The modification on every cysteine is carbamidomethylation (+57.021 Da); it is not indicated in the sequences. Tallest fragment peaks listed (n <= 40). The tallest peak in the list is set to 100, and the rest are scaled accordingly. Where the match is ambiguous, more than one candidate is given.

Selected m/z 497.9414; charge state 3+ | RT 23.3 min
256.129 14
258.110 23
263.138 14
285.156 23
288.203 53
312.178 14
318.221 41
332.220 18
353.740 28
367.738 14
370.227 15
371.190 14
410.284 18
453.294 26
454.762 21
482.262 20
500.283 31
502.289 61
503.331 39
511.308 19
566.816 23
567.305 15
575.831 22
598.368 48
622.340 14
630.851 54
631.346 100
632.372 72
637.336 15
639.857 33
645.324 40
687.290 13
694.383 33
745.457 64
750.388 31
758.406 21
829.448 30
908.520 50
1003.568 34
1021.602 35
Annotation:
  503.331 y4
  632.372 y5
  745.457 y6
  908.520 y7
  454.762 y7²⁺
  1021.602 y8
  511.308 y8²⁺
  575.831 y9²⁺
  639.857 y10²⁺
  566.816 y9-H2O²⁺
  630.851 y10-H2O²⁺
  631.346 y10-NH3²⁺
  258.110 int. QE
  371.190 int. QEL
Possible identities:
* NVQELYLESLRK, probability 99%
Calculated monoisotopic mass: 1490.8093 Da | Precursor mass error: -4.6 ppm | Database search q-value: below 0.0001 | From protein: Glycine--tRNA ligase alpha subunit (glyQ, A0AAE6KSF3)
Probable co-eluting peptide: ARPKPLALYTFSK, charge 3, m/z 497.96; its peaks: b4 453.294, y4 482.262, y5 645.324, y6 758.406, y7 829.448

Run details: The sample derives from Myxococcus xanthus. Recorded for this sample: material: cells; treatment: biotin 100 µM and cephalexin 35 µg/ml; time: 4 h; medium: 1% CTT liquid medium; extract: streptavidin enrichment of biotinylated proteins, on-bead tryptic digest. The protein sample was treated with trypsin for digestion. Instrument and fragmentation method: Orbitrap Exploris 480, HCD.